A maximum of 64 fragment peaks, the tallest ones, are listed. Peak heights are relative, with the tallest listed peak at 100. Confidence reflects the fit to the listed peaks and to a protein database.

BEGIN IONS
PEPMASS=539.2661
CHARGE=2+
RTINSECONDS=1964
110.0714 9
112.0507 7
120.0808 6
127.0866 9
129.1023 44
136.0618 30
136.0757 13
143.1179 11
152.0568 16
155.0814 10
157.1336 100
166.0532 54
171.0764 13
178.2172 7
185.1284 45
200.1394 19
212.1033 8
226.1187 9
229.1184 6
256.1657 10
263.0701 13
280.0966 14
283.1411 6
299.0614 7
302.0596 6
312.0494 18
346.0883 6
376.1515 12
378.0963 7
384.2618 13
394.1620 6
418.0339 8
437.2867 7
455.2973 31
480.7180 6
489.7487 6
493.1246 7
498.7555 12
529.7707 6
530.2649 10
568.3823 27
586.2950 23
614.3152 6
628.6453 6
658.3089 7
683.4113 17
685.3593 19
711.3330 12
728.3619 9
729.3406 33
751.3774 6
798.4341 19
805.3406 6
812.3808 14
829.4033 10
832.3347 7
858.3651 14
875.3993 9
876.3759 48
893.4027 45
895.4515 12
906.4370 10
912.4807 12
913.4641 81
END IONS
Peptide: AIAKAIDDNM[Oxidation] (99%)
Share of listed intensity explained: 50%
Bond coverage: 8 of 9
Source protein: Carbamoyl-phosphate synthase [ammonia], mitochondrial (CPS1, P31327)
Protein's organism: Homo sapiens
Order not fixed by the main ion series: A1-I2
Interpreted peaks: 157.1336 [a2], 166.0532 [y1], 185.1284 [b2], 200.1394 [internal AK], 229.1184 [internal ID], 256.1657 [b3], 263.0701 [y2-NH3], 280.0966 [y2], 378.0963 [y3-NH3], 384.2618 [b4], 437.2867 [b5-H2O], 455.2973 [b5], 493.1246 [y4-NH3], 530.2649 [prec-H2O 2+], 568.3823 [b6], 683.4113 [b7], 798.4341 [b8], 805.3406 [y7-NH3], 829.4033 [y8-CH4SO], 875.3993 [y8-H2O], 876.3759 [y8-NH3], 893.4027 [y8], 895.4515 [b9-NH3], 912.4807 [b9]

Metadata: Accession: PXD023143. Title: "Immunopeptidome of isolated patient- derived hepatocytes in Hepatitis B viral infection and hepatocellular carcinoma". The sample was prepared from Homo sapiens. Sample conditions: extract: HLA-I bound peptides (immunoprecipitation). These are peptides measured without any protease digest. Instrument = Orbitrap Fusion Lumos; fragmentation = HCD.